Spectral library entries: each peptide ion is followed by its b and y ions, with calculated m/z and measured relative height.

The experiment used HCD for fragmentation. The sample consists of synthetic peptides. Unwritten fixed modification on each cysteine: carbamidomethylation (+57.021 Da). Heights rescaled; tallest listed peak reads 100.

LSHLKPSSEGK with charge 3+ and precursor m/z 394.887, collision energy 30
147.113 24 y1
201.123 13 b2
204.134 40 y2
302.650 24 y6^2
333.177 5 y3
338.182 56 b3
366.698 4 y7^2
420.209 21 y4
451.266 4 b4
491.769 32 y9^2
507.241 34 y5
518.775 3 b10^2
535.285 46 y10^2
604.294 100 y6
732.389 32 y7
845.473 19 y8

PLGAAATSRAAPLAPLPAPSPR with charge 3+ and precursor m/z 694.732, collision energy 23
175.119 1 y1
211.144 30 b2
268.166 6 b3
312.677 20 y6^2
339.203 12 b4
369.219 1 y7^2
410.240 9 b5
413.233 1 b9^2
417.745 30 y8^2
448.751 2 b10^2
453.264 9 y9^2
456.257 5 y4
481.277 6 b6
484.270 24 b11^2
527.294 2 y5
532.796 8 b12^2
558.332 21 y11^2
582.325 2 b7
589.338 23 b13^2
593.851 1 y12^2
624.346 72 y6
624.857 100 b14^2
669.357 1 b8
673.383 14 b15^2
707.420 2 y14^2
729.925 33 b16^2
737.430 4 y7
750.936 5 y15^2
778.451 1 b17^2
801.460 11 y16^2
813.970 2 b18^2
825.458 1 b9
834.483 68 y8
836.978 21 y17^2
872.497 22 y18^2
896.495 2 b10
905.520 8 y9
908.015 6 y19^2
936.526 71 y20^2
967.532 22 b11
993.068 10 y21^2
1018.604 2 y10
1115.657 7 y11
1177.669 4 b13
1248.706 22 b14
1458.843 3 b16

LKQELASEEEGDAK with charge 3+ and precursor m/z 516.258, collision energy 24
147.113 5 y1
218.150 33 y2
242.186 10 b2
250.147 1 b4^2
260.124 2 y5^2
306.689 13 b5^2
324.645 5 y6^2
333.177 3 y3
342.208 13 b6^2
370.245 4 b3
385.724 9 b7^2
389.167 6 y7^2
390.198 33 y4
432.683 38 y8^2
450.245 10 b8^2
468.201 10 y9^2
499.287 20 b4
514.767 8 b9^2
519.241 53 y5
524.743 3 y10^2
579.288 3 b10^2
607.799 1 b11^2
612.372 27 b5
648.284 100 y6
653.294 3 y12^2
665.312 3 b12^2
683.409 46 b6
717.341 14 y13^2
770.441 15 b7
777.326 42 y7
864.358 73 y8
899.483 11 b8
935.395 15 y9
1028.526 4 b9
1048.479 1 y10

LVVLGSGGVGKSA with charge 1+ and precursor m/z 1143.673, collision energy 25
213.160 8 b2
312.228 23 b3
362.203 14 y4
425.312 8 b4
461.272 15 y5
518.293 23 y6
569.366 11 b6
575.315 58 y7
626.387 8 b7
662.347 34 y8
683.409 75 b8
719.368 100 y9
782.477 97 b9
832.452 70 y10
839.499 24 b10
931.521 52 y11
967.594 55 b11
1054.625 95 b12

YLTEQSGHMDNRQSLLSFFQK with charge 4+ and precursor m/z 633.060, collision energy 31
147.113 15 y1
275.171 6 y2
277.155 24 b2
378.202 3 b3
422.240 6 y3
549.303 2 y9^2
569.308 3 y4
584.295 3 y14^3
632.312 5 y16^3
656.340 6 y5
674.999 10 y17^3
684.375 33 y11^2
718.013 12 y18^3
741.889 7 y12^2
751.695 100 y19^3
752.357 90 b19^3
769.424 5 y6
789.390 23 y20^3
807.409 11 y13^2
875.938 11 y14^2
904.449 9 y15^2
947.965 15 y16^2
1011.994 11 y17^2
1054.497 3 b18^2

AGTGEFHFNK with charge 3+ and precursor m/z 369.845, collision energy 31
129.066 52 b2
131.081 42 y2^2
147.113 100 y1
261.156 44 y2
346.679 28 y5^2
408.224 65 y3
439.711 51 y7^2
490.235 30 y8^2
518.746 14 y9^2
545.283 43 y4
692.352 51 y5
821.394 15 y6
878.416 48 y7

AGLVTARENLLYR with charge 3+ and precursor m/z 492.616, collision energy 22
129.066 3 b2
175.119 1 y1
242.150 18 b3
338.182 1 y2
341.218 7 b4
442.266 1 b5
451.266 3 y3
456.749 1 b9^2
482.272 2 y7^2
513.291 1 b10^2
517.791 14 y8^2
564.350 1 y4
568.315 100 y9^2
617.849 77 y10^2
674.391 12 y11^2
678.393 1 y5
702.902 19 y12^2
807.436 1 y6
912.490 1 b9
1025.574 1 b10

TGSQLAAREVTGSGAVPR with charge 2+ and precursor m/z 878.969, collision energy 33
159.076 5 b2
175.119 32 y1
272.172 100 y2
371.240 9 y3
374.167 30 b4
487.251 11 b5
499.299 9 y5
558.288 9 b6
643.352 31 y7
658.334 8 b14^2
692.389 8 y14^2
693.852 24 b15^2
743.386 8 b16^2
744.400 37 y8
785.426 22 b8
828.445 8 y17^2
843.468 47 y9
914.469 28 b9
972.511 48 y10
1013.537 24 b10
1386.697 30 b15
1485.766 82 b16

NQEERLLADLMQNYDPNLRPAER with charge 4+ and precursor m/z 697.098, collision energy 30
175.119 5 y1
243.109 11 b2
428.243 8 y7^2
476.770 100 y8^2
534.283 13 y9^2
535.260 39 y13^3
535.267 39 b9^2
591.809 4 b10^2
615.815 23 y10^2
672.836 51 y11^2
736.866 65 y12^2
770.379 6 b6
802.386 38 y13^2
848.427 24 y21^3
858.928 9 y14^2
883.463 8 b7
916.441 6 y15^2
951.960 6 y16^2
954.500 8 b8
1069.527 31 b9
1182.611 15 b10
1313.652 6 b11

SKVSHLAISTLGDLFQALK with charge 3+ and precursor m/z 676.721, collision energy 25
147.113 6 y1
216.134 3 b2
260.197 2 y2
315.203 2 b3
326.692 2 b6^2
331.234 4 y3
362.211 8 b7^2
417.740 2 y7^2
418.753 19 b8^2
459.293 5 y4
462.269 9 b9^2
502.792 6 y9^2
512.793 29 b10^2
539.294 2 b5
553.316 3 y10^2
569.335 34 b11^2
597.846 13 b12^2
606.361 18 y5
652.378 4 b6
655.359 16 b13^2
711.901 10 b14^2
719.445 9 y6
723.415 8 b7
785.435 4 b15^2
834.472 19 y7
836.499 15 b8
849.465 4 b16^2
884.983 3 b17^2
891.493 100 y8
907.015 6 y17^2
923.531 6 b9
941.525 4 b18^2
1004.578 21 y9
1024.579 9 b10
1105.625 10 y10
1192.657 16 y11
1305.741 2 y12

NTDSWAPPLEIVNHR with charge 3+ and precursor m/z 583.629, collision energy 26
175.119 1 y1
216.098 16 b2
312.178 1 y2
319.690 2 y5^2
331.125 2 b3
384.212 1 y6^2
418.157 3 b4
426.221 3 y3
489.280 4 y8^2
525.289 5 y4
537.806 100 y9^2
573.325 31 y10^2
604.236 1 b5
638.373 6 y5
666.365 6 y11^2
675.273 2 b6
709.881 9 y12^2
767.394 19 y13^2
817.918 1 y14^2
880.500 3 y7
977.553 11 y8
1074.605 16 y9
1111.505 1 b10
1145.643 2 y10

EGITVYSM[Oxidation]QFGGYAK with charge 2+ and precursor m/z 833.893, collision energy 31
147.113 14 y1
187.071 45 b2
218.150 24 y2
300.155 21 b3
381.213 10 y3
401.203 20 b4
438.235 22 y4
459.213 4 y8^2
495.256 51 y5
500.271 6 b5
584.261 8 y10^2
642.325 41 y6
770.383 19 y7
917.419 14 y8
1004.451 61 y9
1167.514 100 y10
1266.582 21 y11
1367.630 23 y12

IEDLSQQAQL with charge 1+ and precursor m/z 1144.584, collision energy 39
132.102 2 y1
243.134 38 b2
260.160 4 y2
331.198 1 y3
358.161 100 b3
471.245 5 b4
558.277 4 b5
686.336 2 b6
814.394 1 b7